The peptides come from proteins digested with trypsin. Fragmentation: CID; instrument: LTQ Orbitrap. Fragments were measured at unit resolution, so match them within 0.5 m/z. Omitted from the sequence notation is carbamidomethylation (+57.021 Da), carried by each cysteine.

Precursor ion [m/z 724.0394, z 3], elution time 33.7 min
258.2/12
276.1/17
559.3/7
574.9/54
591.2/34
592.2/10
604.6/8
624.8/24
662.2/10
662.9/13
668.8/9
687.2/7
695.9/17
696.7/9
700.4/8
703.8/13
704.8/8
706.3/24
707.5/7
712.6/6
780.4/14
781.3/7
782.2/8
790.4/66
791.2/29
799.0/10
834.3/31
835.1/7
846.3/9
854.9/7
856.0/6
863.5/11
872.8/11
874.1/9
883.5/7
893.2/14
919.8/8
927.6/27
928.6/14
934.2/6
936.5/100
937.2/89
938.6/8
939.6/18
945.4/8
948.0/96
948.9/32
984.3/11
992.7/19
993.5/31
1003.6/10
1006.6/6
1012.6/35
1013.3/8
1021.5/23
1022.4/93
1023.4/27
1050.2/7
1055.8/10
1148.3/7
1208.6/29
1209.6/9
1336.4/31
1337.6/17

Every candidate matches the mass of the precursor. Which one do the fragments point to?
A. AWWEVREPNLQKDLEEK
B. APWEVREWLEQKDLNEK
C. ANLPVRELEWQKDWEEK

Select C (ANLPVRELEWQKDWEEK).

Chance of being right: 99%
Peak labels: y2 at 276.1, y4 at 591.2, y5 at 706.3, y6 at 834.3, y8++ at 574.9, y10++ at 695.9, y12+++ at 559.3, y14++ at 936.5, y14+++ at 624.8, y16++ at 1050.2, y16+++ at 700.4, b7 at 780.4, b9 at 1022.4, b10 at 1208.6, b11++ at 668.8, b13++ at 790.4, b14++ at 883.5, b15++ at 948.0, b16++ at 1012.6, y2-H2O at 258.2, y7-NH3 at 945.4, y14-H2O++ at 927.6, b16-H2O++ at 1003.6, y4 M+1 at 592.2, b7 M+1 at 781.3, b9 M+1 at 1023.4, b10 M+1 at 1209.6